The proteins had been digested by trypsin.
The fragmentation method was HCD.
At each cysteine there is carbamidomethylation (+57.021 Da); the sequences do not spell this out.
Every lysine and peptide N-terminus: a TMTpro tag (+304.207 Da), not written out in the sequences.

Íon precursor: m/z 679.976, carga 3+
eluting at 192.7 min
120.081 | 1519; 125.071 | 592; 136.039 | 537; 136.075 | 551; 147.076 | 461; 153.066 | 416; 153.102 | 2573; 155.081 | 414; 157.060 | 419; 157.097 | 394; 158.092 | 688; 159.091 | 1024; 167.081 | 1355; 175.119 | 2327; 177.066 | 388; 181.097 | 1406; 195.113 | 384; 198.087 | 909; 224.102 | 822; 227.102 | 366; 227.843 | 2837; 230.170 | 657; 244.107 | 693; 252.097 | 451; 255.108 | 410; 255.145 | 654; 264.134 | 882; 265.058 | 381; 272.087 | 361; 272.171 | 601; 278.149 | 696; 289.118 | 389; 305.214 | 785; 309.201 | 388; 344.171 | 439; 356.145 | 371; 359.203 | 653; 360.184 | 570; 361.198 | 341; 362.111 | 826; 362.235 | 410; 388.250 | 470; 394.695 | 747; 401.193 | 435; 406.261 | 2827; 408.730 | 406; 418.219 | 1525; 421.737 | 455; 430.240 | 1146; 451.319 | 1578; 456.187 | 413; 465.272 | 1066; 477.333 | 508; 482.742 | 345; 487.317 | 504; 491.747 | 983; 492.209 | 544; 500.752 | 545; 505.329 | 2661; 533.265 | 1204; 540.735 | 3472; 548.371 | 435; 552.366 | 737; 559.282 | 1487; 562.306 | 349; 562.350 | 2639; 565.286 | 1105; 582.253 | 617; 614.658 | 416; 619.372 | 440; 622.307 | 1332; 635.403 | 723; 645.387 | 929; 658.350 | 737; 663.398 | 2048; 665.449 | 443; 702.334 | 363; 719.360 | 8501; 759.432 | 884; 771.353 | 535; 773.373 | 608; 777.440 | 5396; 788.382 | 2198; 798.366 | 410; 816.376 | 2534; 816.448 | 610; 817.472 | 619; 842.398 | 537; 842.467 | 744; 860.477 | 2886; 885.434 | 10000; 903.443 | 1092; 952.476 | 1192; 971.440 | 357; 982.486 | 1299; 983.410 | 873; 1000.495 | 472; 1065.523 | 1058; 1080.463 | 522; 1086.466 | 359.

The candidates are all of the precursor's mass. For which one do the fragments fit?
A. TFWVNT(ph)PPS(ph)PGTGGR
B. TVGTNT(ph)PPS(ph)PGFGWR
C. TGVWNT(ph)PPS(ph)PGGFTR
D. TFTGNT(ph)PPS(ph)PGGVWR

Which one? B, TVGTNT(ph)PPS(ph)PGFGWR. b and y ions matched in the spectrum: 3 for A, 16 for B, 3 for C and 3 for D.

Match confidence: 99%
Marked peaks:
mz,ion
175.119,y1
361.198,y2
418.219,y3
565.286,y4
622.307,y5
719.360,y6
360.184,y6++
983.410,y8
492.209,y8++
1080.463,y9
540.735,y9++
406.261,b1
505.329,b2
562.350,b3
663.398,b4
777.440,b5
158.092,y1-NH3
344.171,y2-NH3
401.193,y3-NH3
702.334,y6-NH3
788.382,y7-H3PO4
394.695,y7-H3PO4++
885.434,y8-H3PO4
982.486,y9-H3PO4
491.747,y9-H3PO4++
582.253,y10-H3PO4++
487.317,b2-H2O
645.387,b4-H2O
759.432,b5-H2O
860.477,b6-H3PO4
477.333,a2
635.403,a4
155.081,int(PG)
157.097,int(VG)
195.113,int(PP)
244.107,int(GW)
265.058,int(PS(ph))
362.111,int(PPS(ph))
120.081,Imm-F
159.091,Imm-W
305.214,tag ion